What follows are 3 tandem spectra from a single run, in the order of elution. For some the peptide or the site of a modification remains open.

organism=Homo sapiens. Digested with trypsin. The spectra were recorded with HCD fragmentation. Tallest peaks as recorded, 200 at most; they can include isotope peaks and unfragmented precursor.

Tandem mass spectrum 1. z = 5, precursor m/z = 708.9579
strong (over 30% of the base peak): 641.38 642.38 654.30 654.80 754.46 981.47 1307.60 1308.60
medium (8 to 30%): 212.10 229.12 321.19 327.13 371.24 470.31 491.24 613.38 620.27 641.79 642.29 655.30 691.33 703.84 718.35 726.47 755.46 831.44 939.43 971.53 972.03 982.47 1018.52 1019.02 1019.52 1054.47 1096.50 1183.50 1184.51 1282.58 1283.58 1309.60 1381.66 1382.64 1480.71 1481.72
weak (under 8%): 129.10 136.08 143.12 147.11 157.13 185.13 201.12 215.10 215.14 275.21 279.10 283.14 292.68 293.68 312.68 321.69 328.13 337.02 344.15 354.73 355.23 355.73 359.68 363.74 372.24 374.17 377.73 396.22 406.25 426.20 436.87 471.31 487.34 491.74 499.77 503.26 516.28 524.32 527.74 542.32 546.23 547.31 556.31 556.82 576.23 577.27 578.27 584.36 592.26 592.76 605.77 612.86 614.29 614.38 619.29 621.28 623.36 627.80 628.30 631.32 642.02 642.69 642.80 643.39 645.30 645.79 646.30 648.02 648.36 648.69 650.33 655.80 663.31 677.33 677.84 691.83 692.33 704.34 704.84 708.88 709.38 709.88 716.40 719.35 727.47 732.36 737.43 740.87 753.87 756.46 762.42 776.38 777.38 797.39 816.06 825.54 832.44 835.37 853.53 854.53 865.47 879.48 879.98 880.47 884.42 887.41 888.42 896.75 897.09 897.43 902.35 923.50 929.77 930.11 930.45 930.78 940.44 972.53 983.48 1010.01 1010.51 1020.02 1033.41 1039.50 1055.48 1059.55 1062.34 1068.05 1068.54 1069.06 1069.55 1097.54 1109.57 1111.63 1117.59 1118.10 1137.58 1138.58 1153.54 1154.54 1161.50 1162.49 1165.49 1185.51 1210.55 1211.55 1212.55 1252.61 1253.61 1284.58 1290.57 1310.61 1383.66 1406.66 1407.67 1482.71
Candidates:
* RTIVNGIVEDYRPPFYDVVPNDPSFEDMKK: confident
Peak labels:
129.10  y1-H2O
136.08  imm Y
147.11  y1
201.12  VE-CO internal
212.10  PN internal
215.10  DV internal
215.14  TI internal
229.12  VE internal
275.21  y2
279.10  DY internal
292.68  b5^2
312.68  b6-NH3^2
321.19  b6^2
321.69  b6^2 iso1
327.13  PND internal
328.13  PND internal iso1
344.15  VED internal
371.24  b3
372.24  b3 iso1
377.73  b7^2
406.25  y3
426.20  VPND internal
470.31  b4
471.31  b4 iso1
491.24  y8^2
491.74  y8^2 iso1
503.26  y4-H2O
576.23  PSFED internal
584.36  b5
605.77  y10^2
613.38  a6
614.38  a6 iso1
620.27  PPFYD internal
621.28  PPFYD internal iso1
623.36  b6-H2O
641.38  b6
645.30  y11-H2O^2
645.79  y11-NH3^2
650.33  y5
654.30  y11^2
654.80  y11^2 iso1
655.30  y11^2 iso2
655.80  y11^2 iso3
703.84  y12^2
704.34  y12^2 iso1
704.84  y12^2 iso2
726.47  a7
727.47  a7 iso1
737.43  b7-NH3
754.46  b7
755.46  b7 iso1
756.46  b7 iso2
797.39  y6
825.54  a8
853.53  b8
854.53  b8 iso1
879.48  b15^2
879.98  b15^2 iso1
880.47  b15^2 iso2
884.42  y7
896.75  y22^3
897.09  y22^3 iso1
897.43  y22^3 iso2
929.77  y23^3
930.11  y23^3 iso1
930.45  y23^3 iso2
930.78  y23^3 iso3
981.47  y8
982.47  y8 iso1
983.48  y8 iso2
1010.01  b17-NH3^2
1010.51  b17-NH3^2 iso1
1018.52  b17^2
1019.02  b17^2 iso1
1019.52  b17^2 iso2
1020.02  b17^2 iso3
1059.55  b18-NH3^2
1068.05  b18^2
1096.50  y9
1117.59  b19^2
1118.10  b19^2 iso1
1210.55  y10
1211.55  y10 iso1
1212.55  y10 iso2
1290.57  y11-NH3
1307.60  y11
1308.60  y11 iso1
1309.60  y11 iso2
1310.61  y11 iso3
1406.66  y12
1407.67  y12 iso1

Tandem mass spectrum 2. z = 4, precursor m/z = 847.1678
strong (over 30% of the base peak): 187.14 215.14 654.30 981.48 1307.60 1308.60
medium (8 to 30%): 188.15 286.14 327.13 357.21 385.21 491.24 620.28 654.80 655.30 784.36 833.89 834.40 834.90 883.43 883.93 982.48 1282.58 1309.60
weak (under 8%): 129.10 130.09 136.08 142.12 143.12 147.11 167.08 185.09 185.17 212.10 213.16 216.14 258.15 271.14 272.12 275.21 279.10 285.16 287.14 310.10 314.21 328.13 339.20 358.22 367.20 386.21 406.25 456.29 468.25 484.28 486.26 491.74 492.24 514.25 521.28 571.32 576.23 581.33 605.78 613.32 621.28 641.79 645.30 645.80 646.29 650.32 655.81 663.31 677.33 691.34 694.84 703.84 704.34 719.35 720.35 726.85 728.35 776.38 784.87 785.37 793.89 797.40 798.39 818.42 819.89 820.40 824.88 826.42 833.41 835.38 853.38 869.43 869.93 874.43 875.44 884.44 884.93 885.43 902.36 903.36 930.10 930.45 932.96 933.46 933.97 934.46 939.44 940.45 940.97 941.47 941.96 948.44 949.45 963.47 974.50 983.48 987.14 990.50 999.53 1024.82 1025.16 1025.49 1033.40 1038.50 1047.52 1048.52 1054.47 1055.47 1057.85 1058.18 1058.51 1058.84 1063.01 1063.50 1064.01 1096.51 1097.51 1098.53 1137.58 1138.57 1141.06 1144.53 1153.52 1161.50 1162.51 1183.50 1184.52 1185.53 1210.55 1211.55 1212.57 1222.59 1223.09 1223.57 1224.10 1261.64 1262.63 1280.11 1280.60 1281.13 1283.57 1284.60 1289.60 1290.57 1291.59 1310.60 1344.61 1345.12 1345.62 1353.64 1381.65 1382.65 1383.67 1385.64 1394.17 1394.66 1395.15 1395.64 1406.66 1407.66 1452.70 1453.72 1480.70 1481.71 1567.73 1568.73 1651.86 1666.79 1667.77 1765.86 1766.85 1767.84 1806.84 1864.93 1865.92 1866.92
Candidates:
* TIVN(deam)GIVEDYRPPFYDVVPNDPSFEDMKK: confident
Peak labels:
129.10  y1-H2O
130.09  y1-NH3
136.08  imm Y
147.11  y1
167.08  PS-H2O internal
185.09  PS internal
185.17  IV-CO internal
187.14  a2
188.15  a2 iso1
212.10  PN internal
213.16  IV internal
215.14  b2
216.14  b2 iso1
272.12  VN(deam)G internal
275.21  y2
279.10  DY internal
286.14  N(deam)GI internal
287.14  N(deam)GI internal iso1
314.21  b3
327.13  PND internal
328.13  PND internal iso1
385.21  IVN(deam)G internal
386.21  IVN(deam)G internal iso1
406.25  y3
468.25  b5-H2O
486.26  b5
491.24  y8^2
491.74  y8^2 iso1
492.24  y8^2 iso2
521.28  y4
576.23  PSFED internal
581.33  b6-H2O
605.78  y10^2
620.28  PPFYD internal
621.28  PPFYD internal iso1
645.30  y11-H2O^2
645.80  y11-NH3^2
646.29  y11-NH3^2 iso1
650.32  y5
654.30  y11^2
654.80  y11^2 iso1
655.30  y11^2 iso2
655.81  y11^2 iso3
694.84  y12-H2O^2
703.84  y12^2
704.34  y12^2 iso1
719.35  PPFYDV internal
720.35  PPFYDV internal iso1
797.40  y6
874.43  b15-H2O^2
883.43  y15-H2O^2
883.93  y15-H2O^2 iso1
884.44  y15-H2O^2 iso2
884.93  y15-H2O^2 iso3
940.97  b16^2
941.47  b16^2 iso1
963.47  y8-H2O
981.48  y8
982.48  y8 iso1
983.48  y8 iso2
990.50  b17^2
1024.82  y26^3
1054.47  y18-NH3^2
1057.85  y27^3
1058.18  y27^3 iso1
1058.51  y27^3 iso2
1058.84  y27^3 iso3
1063.01  y18^2
1063.50  y18^2 iso1
1064.01  y18^2 iso2
1096.51  y9
1097.51  y9 iso1
1141.06  y19^2
1210.55  y10
1211.55  y10 iso1
1212.57  y10 iso2
1222.59  y20^2
1223.09  y20^2 iso1
1261.64  b11
1280.11  y21^2
1289.60  y11-H2O
1290.57  y11-NH3
1307.60  y11
1308.60  y11 iso1
1309.60  y11 iso2
1310.60  y11 iso3
1344.61  y22^2
1345.12  y22^2 iso1
1345.62  y22^2 iso2
1385.64  y23-NH3^2
1394.17  y23^2
1394.66  y23^2 iso1
1395.15  y23^2 iso2
1395.64  y23^2 iso3
1406.66  y12
1407.66  y12 iso1
1765.86  b15

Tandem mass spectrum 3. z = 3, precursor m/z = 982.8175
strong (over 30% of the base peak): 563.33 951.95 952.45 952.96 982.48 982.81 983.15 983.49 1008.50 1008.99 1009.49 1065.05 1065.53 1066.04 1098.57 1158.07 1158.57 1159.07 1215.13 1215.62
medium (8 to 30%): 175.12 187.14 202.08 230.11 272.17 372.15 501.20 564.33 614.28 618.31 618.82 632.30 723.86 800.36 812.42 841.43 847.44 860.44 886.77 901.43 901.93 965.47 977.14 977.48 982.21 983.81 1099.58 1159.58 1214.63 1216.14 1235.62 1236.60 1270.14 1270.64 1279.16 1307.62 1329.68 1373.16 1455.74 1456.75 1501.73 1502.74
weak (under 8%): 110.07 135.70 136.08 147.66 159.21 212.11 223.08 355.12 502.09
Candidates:
* NSSTQ(deam)LWLITHYHEHGSLYDFLQR: possible
* NSSTQLWLITHYHEHGSLYDFLQR isolated at M+1: possible
The extra dalton could be deamidation or an isotope peak.
Peak labels, taking the likeliest candidate:
110.07  imm H
136.08  imm Y
175.12  y1
202.08  b2
372.15  b4-H2O
501.20  b5-H2O
563.33  y4
564.33  y4 iso1
614.28  b6-H2O
618.31  y10^2
618.82  y10^2 iso1
800.36  b7-H2O
841.43  y6
886.77  y21^3
901.43  y14^2
901.93  y14^2 iso1
951.95  y15^2
952.45  y15^2 iso1
952.96  y15^2 iso2
977.14  parent-NH3^3
977.48  parent-NH3^3 iso1
1008.50  y16^2
1065.05  y17^2
1098.57  y9
1099.58  y9 iso1
1158.07  y18^2
1158.57  y18^2 iso1
1159.07  y18^2 iso2
1159.58  y18^2 iso3
1214.63  y19^2
1215.13  y19^2 iso1
1235.62  y10
1270.14  y20-H2O^2
1270.64  y20-H2O^2 iso1
1329.68  y21^2
1501.73  y12
1502.74  y12 iso1